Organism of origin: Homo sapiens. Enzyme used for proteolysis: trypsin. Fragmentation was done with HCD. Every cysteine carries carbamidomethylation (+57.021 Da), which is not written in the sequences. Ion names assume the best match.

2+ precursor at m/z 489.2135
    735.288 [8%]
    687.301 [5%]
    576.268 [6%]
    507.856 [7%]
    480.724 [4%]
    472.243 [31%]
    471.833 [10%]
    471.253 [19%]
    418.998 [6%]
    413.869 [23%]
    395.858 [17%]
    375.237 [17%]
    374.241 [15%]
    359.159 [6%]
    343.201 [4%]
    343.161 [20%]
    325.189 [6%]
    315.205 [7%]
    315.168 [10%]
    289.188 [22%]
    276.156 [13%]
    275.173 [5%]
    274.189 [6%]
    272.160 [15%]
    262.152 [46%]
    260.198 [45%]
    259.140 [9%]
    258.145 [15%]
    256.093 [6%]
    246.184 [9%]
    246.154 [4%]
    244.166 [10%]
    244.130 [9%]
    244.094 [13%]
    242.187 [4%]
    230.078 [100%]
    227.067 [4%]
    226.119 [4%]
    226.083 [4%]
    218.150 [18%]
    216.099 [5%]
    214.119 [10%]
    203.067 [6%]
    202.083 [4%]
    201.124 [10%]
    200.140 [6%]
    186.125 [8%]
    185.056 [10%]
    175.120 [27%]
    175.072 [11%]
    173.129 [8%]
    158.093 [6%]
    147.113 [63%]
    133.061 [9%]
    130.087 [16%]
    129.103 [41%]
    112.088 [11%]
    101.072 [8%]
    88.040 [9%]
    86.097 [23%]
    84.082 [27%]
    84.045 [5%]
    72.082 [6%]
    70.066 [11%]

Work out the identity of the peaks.
147.113 is y1 | 129.103 is y1-H2O | 84.082 is Imm-K-NH3 | 218.150 is y2 | 130.087 is y1-NH3 | 175.072 is a2 | 185.056 is b2-H2O | 201.124 is y2-NH3 | 88.040 is a1 | 101.072 is Imm-Q | 203.067 is b2 | 576.268 is y5 | 200.140 is y2-H2O | 256.093 is b3-H2O | 687.301 is y6-NH3 | 84.045 is Imm-Q-NH3

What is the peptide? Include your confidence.
DSAQDDQAK
Certainty: 99%
Alternatives: n/a